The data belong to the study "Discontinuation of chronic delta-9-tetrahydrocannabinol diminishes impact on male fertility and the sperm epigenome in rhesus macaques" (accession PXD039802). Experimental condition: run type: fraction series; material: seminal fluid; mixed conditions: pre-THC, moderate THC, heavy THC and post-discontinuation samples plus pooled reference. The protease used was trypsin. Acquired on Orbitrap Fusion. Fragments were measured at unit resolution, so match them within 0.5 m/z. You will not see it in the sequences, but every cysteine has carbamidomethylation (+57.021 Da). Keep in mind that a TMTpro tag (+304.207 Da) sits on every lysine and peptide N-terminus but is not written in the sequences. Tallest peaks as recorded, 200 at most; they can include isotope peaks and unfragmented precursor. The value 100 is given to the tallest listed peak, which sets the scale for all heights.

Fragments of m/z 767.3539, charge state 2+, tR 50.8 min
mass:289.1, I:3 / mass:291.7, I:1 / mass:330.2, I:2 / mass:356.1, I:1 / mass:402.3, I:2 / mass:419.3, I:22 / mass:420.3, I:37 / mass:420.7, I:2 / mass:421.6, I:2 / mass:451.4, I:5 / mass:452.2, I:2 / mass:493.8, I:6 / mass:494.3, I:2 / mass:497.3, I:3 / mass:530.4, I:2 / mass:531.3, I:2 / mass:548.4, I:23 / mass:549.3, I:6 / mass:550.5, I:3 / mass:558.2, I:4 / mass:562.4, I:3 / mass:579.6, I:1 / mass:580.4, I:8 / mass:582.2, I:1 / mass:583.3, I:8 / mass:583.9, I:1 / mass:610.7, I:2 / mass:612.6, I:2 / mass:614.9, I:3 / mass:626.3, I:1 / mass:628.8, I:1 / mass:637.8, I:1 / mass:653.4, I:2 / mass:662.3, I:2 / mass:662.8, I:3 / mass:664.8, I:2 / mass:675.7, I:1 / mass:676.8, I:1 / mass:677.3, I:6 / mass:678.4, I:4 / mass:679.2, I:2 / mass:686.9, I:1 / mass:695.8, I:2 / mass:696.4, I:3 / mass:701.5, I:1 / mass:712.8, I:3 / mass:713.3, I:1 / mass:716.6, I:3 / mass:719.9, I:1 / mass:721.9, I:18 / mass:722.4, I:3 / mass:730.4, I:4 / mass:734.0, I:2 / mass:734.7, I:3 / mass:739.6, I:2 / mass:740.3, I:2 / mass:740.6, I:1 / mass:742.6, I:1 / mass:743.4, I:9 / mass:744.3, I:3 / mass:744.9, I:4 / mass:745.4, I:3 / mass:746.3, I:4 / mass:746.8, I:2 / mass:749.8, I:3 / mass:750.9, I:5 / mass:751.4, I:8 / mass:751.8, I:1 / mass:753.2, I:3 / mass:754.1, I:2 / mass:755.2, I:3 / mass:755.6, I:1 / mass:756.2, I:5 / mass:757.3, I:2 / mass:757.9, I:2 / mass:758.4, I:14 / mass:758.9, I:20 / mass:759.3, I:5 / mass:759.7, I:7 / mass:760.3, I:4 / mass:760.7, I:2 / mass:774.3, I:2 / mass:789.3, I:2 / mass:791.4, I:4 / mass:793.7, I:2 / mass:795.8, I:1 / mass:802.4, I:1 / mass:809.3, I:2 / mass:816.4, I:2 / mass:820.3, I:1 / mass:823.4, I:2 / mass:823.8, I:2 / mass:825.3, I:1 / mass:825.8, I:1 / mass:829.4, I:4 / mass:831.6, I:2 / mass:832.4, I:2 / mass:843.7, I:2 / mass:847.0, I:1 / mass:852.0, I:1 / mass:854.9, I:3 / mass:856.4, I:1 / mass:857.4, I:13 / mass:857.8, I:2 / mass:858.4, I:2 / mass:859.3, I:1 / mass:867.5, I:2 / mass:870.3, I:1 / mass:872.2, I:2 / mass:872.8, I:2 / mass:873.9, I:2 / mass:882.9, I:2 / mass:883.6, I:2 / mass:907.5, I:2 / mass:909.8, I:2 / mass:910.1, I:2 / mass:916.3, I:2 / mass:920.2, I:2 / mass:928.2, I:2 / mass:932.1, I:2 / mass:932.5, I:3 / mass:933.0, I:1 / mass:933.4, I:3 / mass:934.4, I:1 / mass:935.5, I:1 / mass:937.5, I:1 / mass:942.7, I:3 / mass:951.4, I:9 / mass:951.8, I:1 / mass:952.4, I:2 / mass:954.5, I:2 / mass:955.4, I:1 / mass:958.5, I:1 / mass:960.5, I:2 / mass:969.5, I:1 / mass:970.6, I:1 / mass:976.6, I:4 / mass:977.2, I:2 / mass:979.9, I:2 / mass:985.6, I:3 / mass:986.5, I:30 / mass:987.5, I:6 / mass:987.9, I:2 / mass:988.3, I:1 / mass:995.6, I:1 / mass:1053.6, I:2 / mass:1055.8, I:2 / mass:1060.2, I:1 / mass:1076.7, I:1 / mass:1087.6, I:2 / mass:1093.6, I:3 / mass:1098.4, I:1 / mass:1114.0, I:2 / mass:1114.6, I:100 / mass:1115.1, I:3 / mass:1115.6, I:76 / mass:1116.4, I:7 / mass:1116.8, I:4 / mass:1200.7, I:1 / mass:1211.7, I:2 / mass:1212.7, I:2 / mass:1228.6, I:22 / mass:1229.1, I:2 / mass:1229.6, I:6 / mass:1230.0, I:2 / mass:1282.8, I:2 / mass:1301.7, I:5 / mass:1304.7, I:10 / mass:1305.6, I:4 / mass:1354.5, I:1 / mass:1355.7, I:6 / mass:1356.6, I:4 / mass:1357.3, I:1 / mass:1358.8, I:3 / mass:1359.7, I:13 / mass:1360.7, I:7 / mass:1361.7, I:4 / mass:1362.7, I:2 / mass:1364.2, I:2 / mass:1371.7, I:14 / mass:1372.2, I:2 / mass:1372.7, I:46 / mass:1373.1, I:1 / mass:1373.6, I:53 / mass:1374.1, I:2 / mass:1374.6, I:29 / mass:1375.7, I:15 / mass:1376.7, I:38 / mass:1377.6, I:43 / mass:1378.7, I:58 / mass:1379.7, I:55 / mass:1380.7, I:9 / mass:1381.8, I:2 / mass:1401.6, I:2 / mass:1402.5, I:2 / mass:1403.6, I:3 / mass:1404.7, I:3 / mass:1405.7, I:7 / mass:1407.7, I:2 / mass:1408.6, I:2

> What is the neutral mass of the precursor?
The expression (m/z − 1.00728) × 2 evaluates to 1532.693 Da.

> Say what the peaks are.
1114.6 y8
420.3 b1
986.5 b5
548.4 y4
1228.6 b7
419.3 y3
758.4 p-H2O^2
857.4 b4
1359.7 b8
743.4 b3
951.4 y7
583.3 b2
1360.7 b8+i
549.3 y4+i
677.3 y5
987.5 b5+i
791.4 y6
744.3 b3+i

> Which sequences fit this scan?
#1 DYCNEEIMR, high

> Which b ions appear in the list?
b1, b2, b3, b4, b5, b7 and b8.

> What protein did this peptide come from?
Inactive ribonuclease-like protein 9 (RNASE9, Q7YRH3), residues 80 to 88 (shared; other genes: 4).

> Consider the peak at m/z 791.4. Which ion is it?
The ion observed at m/z 791.4 is y6. It represents the last 6 residues (NEEIMR), charge 1+.

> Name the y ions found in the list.
y3, y4, y5, y6, y7 and y8.